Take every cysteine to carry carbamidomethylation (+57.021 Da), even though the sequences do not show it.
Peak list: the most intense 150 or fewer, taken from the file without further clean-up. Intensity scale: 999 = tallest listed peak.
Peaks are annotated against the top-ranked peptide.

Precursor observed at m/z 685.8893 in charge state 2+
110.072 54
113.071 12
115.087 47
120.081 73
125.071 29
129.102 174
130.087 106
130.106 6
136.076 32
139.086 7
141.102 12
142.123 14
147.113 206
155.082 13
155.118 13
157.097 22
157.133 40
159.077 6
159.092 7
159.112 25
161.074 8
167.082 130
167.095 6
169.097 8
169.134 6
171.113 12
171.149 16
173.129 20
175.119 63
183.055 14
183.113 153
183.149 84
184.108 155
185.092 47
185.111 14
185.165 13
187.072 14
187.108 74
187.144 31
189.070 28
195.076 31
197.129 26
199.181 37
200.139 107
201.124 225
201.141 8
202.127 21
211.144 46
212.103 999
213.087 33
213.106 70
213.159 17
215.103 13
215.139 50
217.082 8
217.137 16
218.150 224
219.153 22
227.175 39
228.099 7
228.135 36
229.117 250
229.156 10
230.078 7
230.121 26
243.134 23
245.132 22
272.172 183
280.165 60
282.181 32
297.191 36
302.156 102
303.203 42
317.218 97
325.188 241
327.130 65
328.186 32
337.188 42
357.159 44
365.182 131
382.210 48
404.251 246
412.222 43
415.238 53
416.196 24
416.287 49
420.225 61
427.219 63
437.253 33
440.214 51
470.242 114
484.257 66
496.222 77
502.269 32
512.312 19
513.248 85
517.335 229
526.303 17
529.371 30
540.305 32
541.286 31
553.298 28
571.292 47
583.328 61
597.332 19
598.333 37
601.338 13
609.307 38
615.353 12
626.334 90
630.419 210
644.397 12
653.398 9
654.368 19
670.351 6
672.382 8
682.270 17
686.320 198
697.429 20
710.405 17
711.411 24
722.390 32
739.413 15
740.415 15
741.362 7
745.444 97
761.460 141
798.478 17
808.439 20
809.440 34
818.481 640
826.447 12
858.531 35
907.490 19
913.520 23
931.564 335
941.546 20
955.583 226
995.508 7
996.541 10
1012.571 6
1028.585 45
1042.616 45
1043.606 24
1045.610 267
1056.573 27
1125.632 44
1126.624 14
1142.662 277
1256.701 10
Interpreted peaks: 147.113 -> y1 +K | 218.150 -> y2 +A | 317.218 -> y3 +V | 404.251 -> y4 +S | 517.335 -> y5 +L | 630.419 -> y6 +I | 761.460 -> y7 +M | 818.481 -> y8 +G | 931.564 -> y9 +L | 1045.610 -> y10 +N | 1142.662 -> y11 +P | 229.117 -> b2 +LD | 440.214 -> b4 +PN | 553.298 -> b5 +L | 741.362 -> b7 +GM | 129.102 -> y1-H2O | 130.087 -> y1-NH3 | 200.139 -> y2-H2O | 1028.585 -> y10-NH3 | 1125.632 -> y11-NH3 | 201.124 -> a2 | 412.222 -> a4 | 302.156 -> LGM internal | 325.188 -> PNL internal | 327.130 -> DPN internal | 382.210 -> PNLG internal | 415.238 -> LGMI internal | 416.196 -> NLGM internal | 513.248 -> PNLGM internal | 626.334 -> PNLGMI internal | 130.106 -> y1-H2O iso1 | 201.141 -> y2-H2O iso1 | 202.127 -> a2 iso1 | 219.153 -> y2 iso1 | 230.121 -> b2 iso1
Best hit: LDPNLGMILSVAK, low, 50%; else IDPNLGMILSVAK, low, 50%
I/L variants: identical fragment masses.
Precursor neutral mass: 1369.764 Da

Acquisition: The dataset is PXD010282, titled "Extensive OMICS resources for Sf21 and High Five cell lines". Species in the dataset: Spodoptera frugiperda and Trichoplusia ni. Experimental condition: strain: Sf21; material: cells; extract: tryptic peptides, high pH reversed-phase prefractionated; method: MaxQuant Andromeda peak list, HCD FTMS. Digestion was done with trypsin. Note that fragments of known charge are reported as if singly charged.